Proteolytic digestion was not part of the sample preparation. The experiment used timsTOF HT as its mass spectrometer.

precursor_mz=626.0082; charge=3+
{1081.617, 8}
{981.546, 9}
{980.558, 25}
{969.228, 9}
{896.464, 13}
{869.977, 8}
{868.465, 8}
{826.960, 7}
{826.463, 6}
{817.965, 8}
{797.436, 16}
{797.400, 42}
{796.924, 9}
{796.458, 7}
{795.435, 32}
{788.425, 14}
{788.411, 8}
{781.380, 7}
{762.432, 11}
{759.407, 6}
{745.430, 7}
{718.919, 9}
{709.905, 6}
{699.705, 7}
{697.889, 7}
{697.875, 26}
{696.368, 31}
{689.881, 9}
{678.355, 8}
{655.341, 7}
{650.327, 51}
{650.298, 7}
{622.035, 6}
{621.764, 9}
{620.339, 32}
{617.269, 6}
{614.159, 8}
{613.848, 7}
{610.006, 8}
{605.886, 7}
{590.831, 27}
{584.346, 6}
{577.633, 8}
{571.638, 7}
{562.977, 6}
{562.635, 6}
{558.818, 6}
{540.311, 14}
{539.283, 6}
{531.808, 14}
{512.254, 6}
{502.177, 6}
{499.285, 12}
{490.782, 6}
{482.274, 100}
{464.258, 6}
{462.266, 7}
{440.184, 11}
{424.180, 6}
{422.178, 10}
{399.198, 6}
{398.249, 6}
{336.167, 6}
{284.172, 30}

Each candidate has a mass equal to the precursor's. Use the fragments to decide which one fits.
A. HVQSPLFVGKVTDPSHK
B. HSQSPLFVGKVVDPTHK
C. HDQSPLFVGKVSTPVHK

It's B: HSQSPLFVGKVVDPTHK.

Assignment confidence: confident
Fragment annotation:
284.172 → y2
336.167 → internal PTH
399.198 → b7²⁺
422.178 → b4-H2O
440.184 → b4
462.266 → y8²⁺
464.258 → y4-H2O
482.274 → y4
490.782 → y9²⁺
531.808 → y10-NH3²⁺
540.311 → y10²⁺
590.831 → b11²⁺
613.848 → y11²⁺
620.339 → prec-NH3³⁺
650.327 → b6
678.355 → y6-H2O
696.368 → y6
697.875 → b13²⁺
709.905 → y13-H2O²⁺
718.919 → y13²⁺
762.432 → y14²⁺
788.411 → b15-NH3²⁺
795.435 → y7
796.924 → b15²⁺
797.400 → b7
826.463 → y15²⁺
826.960 → y15²⁺+i
868.465 → a8
869.977 → y16²⁺
896.464 → b8
980.558 → y9